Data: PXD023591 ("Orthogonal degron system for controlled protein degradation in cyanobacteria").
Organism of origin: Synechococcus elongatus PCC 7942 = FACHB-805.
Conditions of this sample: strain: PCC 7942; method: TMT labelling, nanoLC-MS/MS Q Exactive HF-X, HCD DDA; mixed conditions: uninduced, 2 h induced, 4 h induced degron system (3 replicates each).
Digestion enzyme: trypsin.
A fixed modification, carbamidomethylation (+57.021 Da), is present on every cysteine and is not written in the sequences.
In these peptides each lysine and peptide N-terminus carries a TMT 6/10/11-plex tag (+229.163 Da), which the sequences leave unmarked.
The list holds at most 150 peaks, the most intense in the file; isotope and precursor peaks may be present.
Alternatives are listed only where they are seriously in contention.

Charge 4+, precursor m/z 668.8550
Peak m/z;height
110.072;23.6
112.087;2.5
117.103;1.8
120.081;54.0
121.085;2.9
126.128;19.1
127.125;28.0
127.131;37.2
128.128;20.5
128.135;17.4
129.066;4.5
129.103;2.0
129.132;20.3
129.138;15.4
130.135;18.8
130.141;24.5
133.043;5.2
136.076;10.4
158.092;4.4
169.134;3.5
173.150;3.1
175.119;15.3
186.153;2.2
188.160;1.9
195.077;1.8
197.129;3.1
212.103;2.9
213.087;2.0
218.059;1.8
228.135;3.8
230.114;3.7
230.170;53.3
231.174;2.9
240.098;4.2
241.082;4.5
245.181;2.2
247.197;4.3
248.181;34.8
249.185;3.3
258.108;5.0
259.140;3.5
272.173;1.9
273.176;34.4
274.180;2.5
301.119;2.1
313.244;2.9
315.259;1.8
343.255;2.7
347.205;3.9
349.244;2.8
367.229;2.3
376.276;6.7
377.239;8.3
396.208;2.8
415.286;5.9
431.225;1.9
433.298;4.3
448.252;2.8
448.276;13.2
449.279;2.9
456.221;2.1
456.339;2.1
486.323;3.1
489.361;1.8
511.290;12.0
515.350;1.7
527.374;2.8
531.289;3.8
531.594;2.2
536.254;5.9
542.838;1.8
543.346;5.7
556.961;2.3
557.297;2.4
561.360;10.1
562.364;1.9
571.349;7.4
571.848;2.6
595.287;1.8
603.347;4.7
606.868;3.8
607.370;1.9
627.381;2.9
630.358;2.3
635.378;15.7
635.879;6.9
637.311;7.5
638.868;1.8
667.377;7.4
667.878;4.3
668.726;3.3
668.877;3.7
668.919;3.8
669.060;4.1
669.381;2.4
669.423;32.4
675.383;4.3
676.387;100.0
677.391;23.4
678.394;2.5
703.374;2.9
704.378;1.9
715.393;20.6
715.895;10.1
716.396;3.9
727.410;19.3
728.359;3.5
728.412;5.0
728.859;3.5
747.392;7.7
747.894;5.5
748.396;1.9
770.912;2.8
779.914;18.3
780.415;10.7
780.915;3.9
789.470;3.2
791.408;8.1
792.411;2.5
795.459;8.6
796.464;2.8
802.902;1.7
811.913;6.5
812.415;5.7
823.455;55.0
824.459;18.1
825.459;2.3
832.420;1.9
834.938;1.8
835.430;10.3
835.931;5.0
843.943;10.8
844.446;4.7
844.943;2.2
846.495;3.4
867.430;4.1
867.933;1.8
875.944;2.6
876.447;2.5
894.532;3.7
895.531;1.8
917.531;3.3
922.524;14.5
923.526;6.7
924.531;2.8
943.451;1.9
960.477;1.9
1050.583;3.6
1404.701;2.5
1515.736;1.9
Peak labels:
- 112.087: imm R-NH3
- 120.081: imm F
- 121.085: imm F iso1
- 126.128: reporter
- 127.125: reporter
- 127.131: reporter
- 128.128: reporter
- 128.135: reporter
- 129.066: int(GA)
- 129.132: reporter
- 129.138: reporter
- 130.135: reporter
- 130.141: reporter
- 133.043: imm C(cam)
- 158.092: y1-NH3
- 169.134: int(PV-CO)
- 175.119: y1
- 197.129: int(PV)
- 218.059: int(CG)
- 228.135: int(VQ)
- 230.114: int(QE-CO)
- 230.170: cleaved tag
- 231.174: cleaved tag iso1
- 240.098: int(QE-H2O)
- 258.108: int(QE)
- 259.140: y2-NH3
- 347.205: y3
- 349.244: a1
- 377.239: b1
- 396.208: y7^2+
- 415.286: int(GK)
- 431.225: y4-NH3
- 448.252: y4
- 448.276: b2
- 449.279: b2 iso1
- 486.323: int(AGK)
- 531.289: y5-CH4SO
- 543.346: b3-H2O
- 561.360: b3
- 562.364: b3 iso1
- 571.349: y9-CH4SO^2+
- 571.848: y9-CH4SO^2+ iso1
- 595.287: y5
- 603.347: y9^2+
- 606.868: y10-CH4SO^2+
- 607.370: y10-CH4SO^2+ iso1
- 630.358: y10-NH3^2+
- 638.868: y10^2+
- 676.387: b4
- 677.391: b4 iso1
- 678.394: b4 iso2
- 715.393: y12-CH4SO^2+
- 715.895: y12-CH4SO^2+ iso1
- 716.396: y12-CH4SO^2+ iso2
- 727.410: y7-CH4SO
- 728.412: y7-CH4SO iso1
- 747.392: y12^2+
- 747.894: y12^2+ iso1
- 748.396: y12^2+ iso2
- 779.914: y13-CH4SO^2+
- 780.415: y13-CH4SO^2+ iso1
- 780.915: y13-CH4SO^2+ iso2
- 791.408: y7
- 792.411: y7 iso1
- 795.459: a5
- 796.464: a5 iso1
- 802.902: y13-H2O^2+
- 811.913: y13^2+
- 812.415: y13^2+ iso1
- 823.455: b5
- 824.459: b5 iso1
- 825.459: b5 iso2
- 843.943: y14-CH4SO^2+
- 844.446: y14-CH4SO^2+ iso1
- 844.943: y14-CH4SO^2+ iso2
- 867.430: y14-NH3^2+
- 867.933: y14-NH3^2+ iso1
- 875.944: y14^2+
- 876.447: y14^2+ iso1
- 894.532: a6
- 895.531: a6 iso1
- 922.524: b6
- 923.526: b6 iso1
- 924.531: b6 iso2
- 1050.583: b7
Likeliest peptide: FALDFVQECGAGKPVM[+15.9949]TATR
Probability correct: 99%
Mods: oxidation on M16 | Elemental formula: C112[13C]8H192N28[15N]2O34S2 | Calculated monoisotopic mass: 2671.3868 Da | Error: +1.5 ppm | Explained intensity: 71% | Bonds covered: 15 of 19 | Neutral mass: 2671.391 Da | Order taken from the database: C9-G10, G12-K13, P14-V15, A18-T19